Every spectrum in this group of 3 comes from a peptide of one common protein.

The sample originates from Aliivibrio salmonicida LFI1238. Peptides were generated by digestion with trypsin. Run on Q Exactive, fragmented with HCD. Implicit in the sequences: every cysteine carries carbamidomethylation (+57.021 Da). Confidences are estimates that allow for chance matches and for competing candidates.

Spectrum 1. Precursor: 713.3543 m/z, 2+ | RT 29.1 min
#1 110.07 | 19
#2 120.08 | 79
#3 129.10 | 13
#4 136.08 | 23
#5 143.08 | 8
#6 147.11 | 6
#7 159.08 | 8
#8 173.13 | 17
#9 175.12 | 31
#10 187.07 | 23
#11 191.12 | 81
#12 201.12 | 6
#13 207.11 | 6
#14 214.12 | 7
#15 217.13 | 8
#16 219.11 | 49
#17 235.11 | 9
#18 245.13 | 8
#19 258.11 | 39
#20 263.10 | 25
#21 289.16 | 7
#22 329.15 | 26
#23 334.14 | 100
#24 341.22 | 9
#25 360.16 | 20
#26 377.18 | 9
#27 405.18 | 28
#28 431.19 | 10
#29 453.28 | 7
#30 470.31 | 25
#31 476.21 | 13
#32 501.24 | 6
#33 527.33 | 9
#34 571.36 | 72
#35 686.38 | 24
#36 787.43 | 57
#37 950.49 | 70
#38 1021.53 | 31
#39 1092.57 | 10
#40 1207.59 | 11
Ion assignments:
m/z 175.12: y1 +R
m/z 470.31: y4 +PVV
m/z 571.36: y5 +T
m/z 686.38: y6 +D
m/z 787.43: y7 +T
m/z 950.49: y8 +Y
m/z 1021.53: y9 +A
m/z 1092.57: y10 +A
m/z 1207.59: y11 +D
m/z 219.11: b2 +AF
m/z 334.14: b3 +D
m/z 405.18: b4 +A
m/z 476.21: b5 +A
m/z 453.28: y4-NH3
m/z 191.12: a2
m/z 377.18: a4
m/z 143.08: internal-AA
m/z 159.08: internal-DA-CO
m/z 187.07: internal-DA
m/z 207.11: internal-AY-CO
m/z 235.11: internal-AY
m/z 258.11: internal-DAA
m/z 263.10: internal-FD
m/z 120.08: immonium F
m/z 136.08: immonium Y
Peptide candidates: {"AFDAAYTDTPVVR": "99%"}

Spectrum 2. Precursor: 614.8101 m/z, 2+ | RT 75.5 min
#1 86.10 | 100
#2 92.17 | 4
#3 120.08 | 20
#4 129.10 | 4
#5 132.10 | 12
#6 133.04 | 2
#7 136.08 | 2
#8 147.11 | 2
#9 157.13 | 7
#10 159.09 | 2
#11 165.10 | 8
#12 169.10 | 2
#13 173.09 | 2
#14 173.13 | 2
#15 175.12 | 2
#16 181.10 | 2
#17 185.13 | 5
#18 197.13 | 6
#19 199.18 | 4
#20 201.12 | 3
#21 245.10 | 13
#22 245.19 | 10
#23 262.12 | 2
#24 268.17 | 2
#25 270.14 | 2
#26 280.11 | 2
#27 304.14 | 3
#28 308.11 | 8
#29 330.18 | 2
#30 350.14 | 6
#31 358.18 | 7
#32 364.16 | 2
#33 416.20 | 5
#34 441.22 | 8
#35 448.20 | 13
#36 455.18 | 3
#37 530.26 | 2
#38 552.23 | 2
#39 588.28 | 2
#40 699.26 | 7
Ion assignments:
m/z 132.10: y1 +I
m/z 245.19: y2 +L
m/z 308.11: b2 +FC
m/z 455.18: b3 +F
m/z 552.23: b4 +P
m/z 699.26: b5 +M(+15.99)
m/z 280.11: a2
m/z 157.13: internal-AL-CO
m/z 173.09: internal-TA
m/z 185.13: internal-AL
m/z 245.10: internal-PM(+15.99)
m/z 358.18: internal-PM(+15.99)L
m/z 530.26: internal-PM(+15.99)LTA
m/z 86.10: immonium L/I
m/z 120.08: immonium F
m/z 133.04: immonium C(cam)
Peptide candidates: {"FCFPM(+15.99)LTALI": "99%"}

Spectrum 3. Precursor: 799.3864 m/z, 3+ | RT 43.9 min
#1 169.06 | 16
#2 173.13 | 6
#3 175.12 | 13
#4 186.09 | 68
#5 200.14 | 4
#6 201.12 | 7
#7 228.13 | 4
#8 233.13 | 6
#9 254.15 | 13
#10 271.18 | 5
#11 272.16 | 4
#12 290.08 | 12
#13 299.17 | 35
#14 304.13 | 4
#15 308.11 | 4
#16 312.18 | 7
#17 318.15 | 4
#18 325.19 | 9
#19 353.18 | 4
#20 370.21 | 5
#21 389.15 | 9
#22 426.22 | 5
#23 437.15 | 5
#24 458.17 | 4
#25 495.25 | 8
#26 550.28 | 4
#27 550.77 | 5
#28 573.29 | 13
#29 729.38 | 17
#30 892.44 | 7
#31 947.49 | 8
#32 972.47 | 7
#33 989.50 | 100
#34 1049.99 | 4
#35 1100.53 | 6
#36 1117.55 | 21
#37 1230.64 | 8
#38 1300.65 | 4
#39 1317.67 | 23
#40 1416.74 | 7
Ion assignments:
m/z 175.12: y1 +R
m/z 312.18: y2 +H
m/z 426.22: y3 +N
m/z 573.29: y4 +F
m/z 729.38: y6 +GV
m/z 892.44: y7 +Y
m/z 989.50: y8 +P
m/z 495.25: y8++
m/z 1117.55: y9 +Q
m/z 1230.64: y10 +L
m/z 1317.67: y11 +S
m/z 1416.74: y12 +V
m/z 186.09: b2 +AN
m/z 299.17: b3 +L
m/z 370.21: b4 +A
m/z 972.47: y8-NH3
m/z 1100.53: y9-NH3
m/z 550.77: y9-NH3++
m/z 1300.65: y11-NH3
m/z 169.06: b2-NH3
m/z 353.18: b4-NH3
m/z 271.18: a3
m/z 173.13: internal-SL-CO
m/z 200.14: internal-NL-CO
m/z 201.12: internal-SL
m/z 228.13: internal-NL
m/z 254.15: internal-LAS-H2O
m/z 272.16: internal-LAS
m/z 290.08: internal-CE
m/z 308.11: internal-FC
m/z 318.15: internal-PYG
m/z 389.15: internal-CEV
m/z 437.15: internal-FCE
Peptide candidates: {"ANLASSFCEVSLQPYGVFNHR": "99%"}

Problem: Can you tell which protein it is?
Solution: N-acetyl-gamma-glutamyl-phosphate reductase (argC, B6EMN6).

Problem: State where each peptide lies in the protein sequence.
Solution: ANLASSFCEVSLQPYGVFNHR (193-213), AFDAAYTDTPVVR (259-271), FCFPMLTALI (325-334).

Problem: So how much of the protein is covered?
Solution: 44 out of 334 residues (13%).